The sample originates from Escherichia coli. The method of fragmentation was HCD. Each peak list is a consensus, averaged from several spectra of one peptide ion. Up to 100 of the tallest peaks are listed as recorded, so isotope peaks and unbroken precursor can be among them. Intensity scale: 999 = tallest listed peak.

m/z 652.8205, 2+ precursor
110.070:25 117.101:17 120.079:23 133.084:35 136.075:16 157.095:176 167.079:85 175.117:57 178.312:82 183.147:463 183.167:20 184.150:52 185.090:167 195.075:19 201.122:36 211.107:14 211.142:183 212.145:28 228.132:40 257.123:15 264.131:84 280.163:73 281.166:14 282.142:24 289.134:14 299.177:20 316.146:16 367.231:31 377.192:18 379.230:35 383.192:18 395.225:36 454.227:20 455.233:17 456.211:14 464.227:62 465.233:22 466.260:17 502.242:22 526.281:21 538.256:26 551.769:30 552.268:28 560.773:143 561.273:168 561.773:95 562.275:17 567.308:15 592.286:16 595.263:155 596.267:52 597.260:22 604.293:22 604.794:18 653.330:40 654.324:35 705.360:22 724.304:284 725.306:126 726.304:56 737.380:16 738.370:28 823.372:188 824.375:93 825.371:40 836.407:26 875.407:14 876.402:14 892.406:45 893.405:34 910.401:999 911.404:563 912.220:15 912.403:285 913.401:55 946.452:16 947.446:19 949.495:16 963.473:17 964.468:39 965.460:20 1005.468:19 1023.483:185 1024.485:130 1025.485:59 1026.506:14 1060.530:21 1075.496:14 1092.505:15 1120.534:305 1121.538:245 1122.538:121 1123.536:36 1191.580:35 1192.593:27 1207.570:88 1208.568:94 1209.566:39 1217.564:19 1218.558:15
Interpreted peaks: y1 +R 175.117; y3 +AM 377.192; y4 +S 464.227; y5 +M 595.263; y6 +E 724.304; y7 +V 823.372; y8 +S 910.401; y9 +I 1023.483; y10 +P 1120.534; y10^2 560.773; y11 +S 1207.570; y11^2 604.293; b2 +PS 185.090; b3 +P 282.142; b4 +I 395.225; y9-18 1005.468; y10-18^2 551.769; b2-18 167.079; b3-18 264.131; a2 157.095; a4 367.231; internal PI-28 183.147; internal IS 201.122; internal PI 211.142; internal SVE 316.146; internal PISVE 526.281; internal PI-28+i 184.150; internal PI+i 212.145; y4+i 465.233; y10-18^2+i 552.268; y10^2+i 561.273; y10^2+2i 561.773; y10^2+3i 562.275; y5+i 596.267; y5+2i 597.260; y11^2+i 604.794; y6+i 725.306; y6+2i 726.304; y7+i 824.375; y7+2i 825.371; y8+i 911.404; y8+2i 912.403; y8+3i 913.401; y9+i 1024.485; y9+2i 1025.485; y10+i 1121.538; y10+2i 1122.538; y10+3i 1123.536; y11+i 1208.568; y11+2i 1209.566
Proposed sequence: PSPISVEMSAMR
Confidence in the match: 99%
Cleavages seen: 10 of 11
Source protein: Phenylalanine--tRNA ligase beta subunit (pheT, P07395)
Protein's organism: Escherichia coli
Order taken from the database: A10-M11